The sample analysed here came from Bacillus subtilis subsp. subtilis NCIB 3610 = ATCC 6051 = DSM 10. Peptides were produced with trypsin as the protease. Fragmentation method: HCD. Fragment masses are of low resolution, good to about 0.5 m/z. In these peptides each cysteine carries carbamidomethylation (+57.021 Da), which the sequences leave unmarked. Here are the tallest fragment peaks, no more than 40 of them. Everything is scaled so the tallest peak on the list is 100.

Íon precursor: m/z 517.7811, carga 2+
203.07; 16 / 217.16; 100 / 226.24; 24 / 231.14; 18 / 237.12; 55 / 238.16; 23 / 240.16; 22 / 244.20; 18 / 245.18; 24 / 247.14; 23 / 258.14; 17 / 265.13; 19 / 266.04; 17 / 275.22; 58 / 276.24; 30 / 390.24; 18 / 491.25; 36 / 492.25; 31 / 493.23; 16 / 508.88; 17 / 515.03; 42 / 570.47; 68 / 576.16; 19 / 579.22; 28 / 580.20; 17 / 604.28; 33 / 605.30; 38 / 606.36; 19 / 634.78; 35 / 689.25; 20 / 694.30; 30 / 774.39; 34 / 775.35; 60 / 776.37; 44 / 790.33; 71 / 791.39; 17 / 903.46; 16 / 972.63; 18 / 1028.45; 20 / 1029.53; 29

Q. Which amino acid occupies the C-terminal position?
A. Lysine, K.

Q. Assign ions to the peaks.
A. 576.16 (y5), 689.25 (y6), 790.33 (y7), 903.46 (y8), 245.18 (b2), 217.16 (a2), 508.88 (precursor-H2O++), 791.39 (y7 isotope)

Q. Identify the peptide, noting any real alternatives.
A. MLTLENVSK
Chance of being right: 95%
Lower-ranked matches: -

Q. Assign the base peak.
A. At m/z 217.16 the ion is a2, which denotes the first 2 residues (ML), charge 1+, minus CO.

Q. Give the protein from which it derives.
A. Choline transport ATP-binding protein OpuBA (opuBA, Q45460), residues 1 to 9.